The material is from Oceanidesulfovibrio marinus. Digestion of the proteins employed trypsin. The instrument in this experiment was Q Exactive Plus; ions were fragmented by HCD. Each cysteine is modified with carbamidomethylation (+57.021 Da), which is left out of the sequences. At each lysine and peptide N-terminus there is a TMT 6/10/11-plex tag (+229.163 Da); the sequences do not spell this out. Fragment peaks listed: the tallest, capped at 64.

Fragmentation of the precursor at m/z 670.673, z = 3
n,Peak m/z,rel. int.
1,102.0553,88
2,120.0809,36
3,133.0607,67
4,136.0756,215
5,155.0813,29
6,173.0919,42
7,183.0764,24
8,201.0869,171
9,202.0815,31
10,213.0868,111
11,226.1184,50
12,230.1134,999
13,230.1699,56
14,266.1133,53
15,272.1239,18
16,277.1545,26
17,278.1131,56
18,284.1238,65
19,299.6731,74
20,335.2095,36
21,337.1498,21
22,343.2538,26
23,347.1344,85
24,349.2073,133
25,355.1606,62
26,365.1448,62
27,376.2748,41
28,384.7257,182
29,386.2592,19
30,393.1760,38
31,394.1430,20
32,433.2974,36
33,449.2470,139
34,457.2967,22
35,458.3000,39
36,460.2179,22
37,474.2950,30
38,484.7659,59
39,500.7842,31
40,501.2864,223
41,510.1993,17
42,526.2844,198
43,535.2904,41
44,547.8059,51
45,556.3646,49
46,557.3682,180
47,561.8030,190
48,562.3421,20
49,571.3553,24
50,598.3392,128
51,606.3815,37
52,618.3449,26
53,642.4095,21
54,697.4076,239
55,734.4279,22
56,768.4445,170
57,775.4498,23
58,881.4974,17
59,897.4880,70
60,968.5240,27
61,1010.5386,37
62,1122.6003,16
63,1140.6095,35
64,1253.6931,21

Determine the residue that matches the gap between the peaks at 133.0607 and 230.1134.
The spacing of 97.0527 matches proline (P), whose residue mass is 97.0528.

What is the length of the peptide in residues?
Residue count: 17.

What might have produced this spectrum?
GVDPVAEATAIYNSYPN - confident

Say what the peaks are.
133.0607 (y1); 230.1134 (y2); 393.1760 (y3); 386.2592 (b2); 501.2864 (b3); 598.3392 (b4); 697.4076 (b5); 768.4445 (b6); 897.4880 (b7); 968.5240 (b8); 1140.6095 (b10); 1253.6931 (b11); 213.0868 (y2-NH3); 1122.6003 (b10-H2O); 155.0813 (internal AT-H2O); 173.0919 (internal AT); 183.0764 (internal AE-H2O); 201.0869 (internal AE); 202.0815 (internal NS); 272.1239 (internal AEA); 277.1545 (internal IY); 278.1131 (internal YN); 347.1344 (internal YNS-H2O); 365.1448 (internal YNS); 102.0553 (imm(E)); 136.0756 (imm(Y)); 230.1699 (cleaved tag)

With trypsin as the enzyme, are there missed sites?
There are none.

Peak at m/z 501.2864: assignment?
What appears at m/z 501.2864 is b3, namely the first 3 residues (GVD), charge 1+.

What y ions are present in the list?
y1, y2 and y3.

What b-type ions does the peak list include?
b2, b3, b4, b5, b6, b7, b8, b10 and b11.